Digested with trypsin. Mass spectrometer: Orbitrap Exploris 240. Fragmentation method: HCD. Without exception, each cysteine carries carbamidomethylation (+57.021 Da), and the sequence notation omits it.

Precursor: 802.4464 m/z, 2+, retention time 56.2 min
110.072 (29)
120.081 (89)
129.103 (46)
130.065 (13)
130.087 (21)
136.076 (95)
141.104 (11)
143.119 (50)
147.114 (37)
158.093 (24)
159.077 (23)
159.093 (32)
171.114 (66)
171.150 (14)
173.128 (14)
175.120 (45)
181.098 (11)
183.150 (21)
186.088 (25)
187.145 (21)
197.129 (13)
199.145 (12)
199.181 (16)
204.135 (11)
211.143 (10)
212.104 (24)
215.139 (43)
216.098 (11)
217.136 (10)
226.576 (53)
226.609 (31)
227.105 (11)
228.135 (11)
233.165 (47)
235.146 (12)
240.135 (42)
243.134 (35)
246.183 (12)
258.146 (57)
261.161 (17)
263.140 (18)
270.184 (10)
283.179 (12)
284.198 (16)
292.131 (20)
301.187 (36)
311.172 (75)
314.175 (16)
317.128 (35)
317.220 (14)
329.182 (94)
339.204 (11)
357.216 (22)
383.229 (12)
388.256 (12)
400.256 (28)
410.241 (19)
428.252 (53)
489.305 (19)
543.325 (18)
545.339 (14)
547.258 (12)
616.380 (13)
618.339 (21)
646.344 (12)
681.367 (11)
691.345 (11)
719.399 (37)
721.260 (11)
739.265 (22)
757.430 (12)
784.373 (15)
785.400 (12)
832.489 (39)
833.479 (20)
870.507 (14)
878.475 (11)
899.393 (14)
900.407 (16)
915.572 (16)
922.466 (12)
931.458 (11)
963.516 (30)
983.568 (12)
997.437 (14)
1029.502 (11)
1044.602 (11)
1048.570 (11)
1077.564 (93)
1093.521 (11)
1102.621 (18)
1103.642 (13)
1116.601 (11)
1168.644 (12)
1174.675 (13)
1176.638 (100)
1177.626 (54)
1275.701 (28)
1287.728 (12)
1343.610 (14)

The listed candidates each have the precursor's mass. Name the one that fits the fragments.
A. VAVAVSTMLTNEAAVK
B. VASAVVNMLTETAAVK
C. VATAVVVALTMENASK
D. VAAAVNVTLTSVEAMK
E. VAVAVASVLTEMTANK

B, VASAVVNMLTETAAVK.

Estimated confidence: firm
Marked peaks:
y1+ +K	147.114
y2+ +V	246.183
y3+ +A	317.220
y4+ +A	388.256
y5+ +T	489.305
y7+ +TE	719.399
y8+ +L	832.489
y9+ +M	963.516
y10+ +N	1077.564
y11+ +V	1176.638
y12+ +V	1275.701
b2+ +VA	171.114
b3+ +S	258.146
b4+ +A	329.182
b5+ +V	428.252
y1-H2O+	129.103
y1-NH3+	130.087
b3-H2O+	240.135
b4-H2O+	311.172
b5-H2O+	410.241
a2+	143.119
a4+	301.187
a5+	400.256
internal-AVV	270.184
internal-SAVV	357.216